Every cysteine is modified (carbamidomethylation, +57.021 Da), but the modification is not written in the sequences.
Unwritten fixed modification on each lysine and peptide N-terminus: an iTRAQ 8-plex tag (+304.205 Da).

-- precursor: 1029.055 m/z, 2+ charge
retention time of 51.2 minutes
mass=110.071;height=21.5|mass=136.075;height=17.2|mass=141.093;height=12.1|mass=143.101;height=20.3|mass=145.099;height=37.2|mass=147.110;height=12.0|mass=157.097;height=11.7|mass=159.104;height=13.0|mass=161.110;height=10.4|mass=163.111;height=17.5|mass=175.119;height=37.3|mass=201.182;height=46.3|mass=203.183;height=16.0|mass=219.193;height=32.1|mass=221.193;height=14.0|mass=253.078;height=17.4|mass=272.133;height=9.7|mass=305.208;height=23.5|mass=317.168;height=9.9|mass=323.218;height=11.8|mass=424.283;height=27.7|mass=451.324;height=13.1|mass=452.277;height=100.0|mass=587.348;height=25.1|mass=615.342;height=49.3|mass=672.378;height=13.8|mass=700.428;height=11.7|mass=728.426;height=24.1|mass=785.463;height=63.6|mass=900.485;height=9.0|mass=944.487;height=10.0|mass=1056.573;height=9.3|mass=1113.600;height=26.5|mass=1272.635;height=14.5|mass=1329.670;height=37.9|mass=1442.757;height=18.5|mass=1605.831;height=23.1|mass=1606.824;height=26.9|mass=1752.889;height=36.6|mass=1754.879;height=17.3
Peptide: FYISEGGVDIANVVNR (confidence 99%)
Mods: only the fixed ones | Chemical formula: C85[13C]7H145N24[15N]O28 | Calculated monoisotopic mass: 2056.0896 Da | Explained intensity: 60% | Cleavages seen: 9 of 15 | Source protein: Prolyl 3-hydroxylase 1 (C7M84_009034, A0A423T7Z1) | Protein positions: 176-191 | Organism: Penaeus vannamei
Peaks accounted for:
Y immonium: 136.08
int(GV): 157.10
y1: 175.12
y2-NH3: 272.13
a1: 424.28
b1: 452.28
a2: 587.35
b2: 615.34
y6: 672.38
a3: 700.43
b3: 728.43
y7: 785.46
y8: 900.49
b5: 944.49
y10: 1056.57
y11: 1113.60
b9: 1272.64
y13: 1329.67
y14: 1442.76
y15: 1605.83
y15 isotope: 1606.82

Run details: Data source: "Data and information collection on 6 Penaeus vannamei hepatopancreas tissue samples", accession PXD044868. Species of origin: Penaeus vannamei. Experimental condition: material: hepatopancreas; treatment: white spot syndrome virus infection; time: 12 h post infection. Enzymatic digestion was performed using trypsin. Instrument: Q Exactive HF.